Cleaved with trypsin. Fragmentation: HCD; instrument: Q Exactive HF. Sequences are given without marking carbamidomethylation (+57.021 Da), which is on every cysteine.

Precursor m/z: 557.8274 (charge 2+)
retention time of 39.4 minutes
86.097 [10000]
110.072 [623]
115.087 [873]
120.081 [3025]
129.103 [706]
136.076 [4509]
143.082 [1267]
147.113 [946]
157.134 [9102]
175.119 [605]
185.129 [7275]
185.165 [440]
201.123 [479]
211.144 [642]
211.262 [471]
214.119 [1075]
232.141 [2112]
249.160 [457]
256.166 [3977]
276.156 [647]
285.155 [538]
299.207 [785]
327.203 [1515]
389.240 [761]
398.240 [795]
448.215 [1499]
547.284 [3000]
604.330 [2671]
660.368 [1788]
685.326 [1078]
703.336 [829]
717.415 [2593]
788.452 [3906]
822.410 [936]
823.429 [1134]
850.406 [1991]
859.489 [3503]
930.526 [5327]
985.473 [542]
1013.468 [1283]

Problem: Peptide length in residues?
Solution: Its length is 11 residues.

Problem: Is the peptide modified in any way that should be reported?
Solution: Modifications to report: none.

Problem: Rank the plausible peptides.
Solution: ALAAALSQIEK
ID confidence: secure, 99%
Lower-ranked matches: none in contention

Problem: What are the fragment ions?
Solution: 86.10 is Imm-L/I; 115.09 is AA-CO internal; 129.10 is y1-H2O+; 143.08 is AA internal; 147.11 is y1+; 157.13 is a2+; 185.13 is b2+; 201.12 is LS internal; 214.12 is AAA internal; 256.17 is b3+; 276.16 is y2+; 299.21 is a4+; 327.20 is b4+; 389.24 is y3+; 398.24 is b5+; 604.33 is y5+; 717.42 is y6+; 788.45 is y7+; 859.49 is y8+; 930.53 is y9+
Probable co-eluting peptide: RGDVTSSFYIVTDGR [z=3] - 175.12 is y1+; 232.14 is y2+; 448.22 is y4+; 547.28 is y5+; 660.37 is y6+; 703.34 is b7+; 823.43 is y7+; 850.41 is b8+; 1013.47 is b9+